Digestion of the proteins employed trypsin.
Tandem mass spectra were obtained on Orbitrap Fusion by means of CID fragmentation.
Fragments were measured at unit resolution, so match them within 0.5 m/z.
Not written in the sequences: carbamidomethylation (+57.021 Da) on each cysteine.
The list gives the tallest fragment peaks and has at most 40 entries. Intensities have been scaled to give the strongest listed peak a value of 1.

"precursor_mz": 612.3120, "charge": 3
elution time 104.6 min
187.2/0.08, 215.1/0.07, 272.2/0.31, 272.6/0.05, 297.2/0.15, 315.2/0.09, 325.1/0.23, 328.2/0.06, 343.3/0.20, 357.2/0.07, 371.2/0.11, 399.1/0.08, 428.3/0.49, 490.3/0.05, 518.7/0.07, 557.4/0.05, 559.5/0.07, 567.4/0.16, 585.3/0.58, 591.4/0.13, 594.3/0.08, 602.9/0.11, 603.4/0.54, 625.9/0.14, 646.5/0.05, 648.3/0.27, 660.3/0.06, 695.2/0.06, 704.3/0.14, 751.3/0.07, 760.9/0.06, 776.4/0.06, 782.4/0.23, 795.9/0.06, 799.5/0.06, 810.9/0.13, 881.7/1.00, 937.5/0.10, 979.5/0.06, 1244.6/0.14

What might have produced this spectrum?
- TIIAWTLDGSEGYGVPR	firm, 99%

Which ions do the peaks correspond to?
187.2 = a2, 215.1 = b2, 272.2 = y2, 328.2 = b3, 371.2 = y3, 399.1 = b4, 428.3 = y4, 518.7 = y10^2+, 557.4 = a5, 567.4 = b5-18, 585.3 = b5, 591.4 = y5, 594.3 = b11^2+, 625.9 = y12^2+, 648.3 = y6, 704.3 = b13^2+, 782.4 = b15^2+, 799.5 = b7, 810.9 = y15^2+, 1244.6 = b12

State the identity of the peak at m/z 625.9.
Peak at m/z 625.9, assigned y12^2+: the last 12 residues (TLDGSEGYGVPR), charge 2+.

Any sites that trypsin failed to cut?
The peptide contains none.

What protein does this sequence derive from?
Guanine nucleotide-binding protein subunit beta-like protein (AB1Y20_019284, A0AB34JS27), residues 39 to 55.

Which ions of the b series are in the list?
b2, b3, b4, b5, b7, b11, b12, b13 and b15.